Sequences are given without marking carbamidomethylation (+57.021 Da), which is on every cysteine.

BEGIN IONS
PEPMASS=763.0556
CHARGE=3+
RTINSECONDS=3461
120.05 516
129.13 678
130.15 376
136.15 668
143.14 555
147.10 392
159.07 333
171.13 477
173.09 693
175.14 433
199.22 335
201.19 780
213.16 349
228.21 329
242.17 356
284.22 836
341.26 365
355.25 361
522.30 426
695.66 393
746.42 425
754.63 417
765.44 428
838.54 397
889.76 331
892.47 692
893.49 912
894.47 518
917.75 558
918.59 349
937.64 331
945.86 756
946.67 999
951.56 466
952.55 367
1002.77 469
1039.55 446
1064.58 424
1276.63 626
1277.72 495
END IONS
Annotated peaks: 147.10 = y1, 951.56 = y7, 1064.58 = y8, 1276.63 = y10, 695.66 = y11²⁺, 838.54 = y14²⁺, 917.75 = y16²⁺, 945.86 = y17²⁺, 1002.77 = y18²⁺, 171.13 = b2, 284.22 = b3, 129.13 = y1-H2O, 143.14 = a2, 120.05 = imm(F), 1277.72 = y10 isotope
First choice: IGIIGGTGIDNPDIFEDRQEK
Estimated probability: 99%
Molecular formula: C99H159N27O35
Monoisotopic mass: 2286.1492 Da
Intensity explained: 40%
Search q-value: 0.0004
Measured neutral mass: 2286.145 Da
Order taken from the database: I1-G2, G6-T7, G8-D10, P12-D13, F15-E20

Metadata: The sample was obtained from Exaiptasia diaphana. Sample conditions: material: host tissue fraction (symbionts removed). Proteins were proteolysed with trypsin. Precursors were fragmented using HCD; instrument: Orbitrap Fusion Lumos. MS2 resolution: low (0.5 m/z tolerance).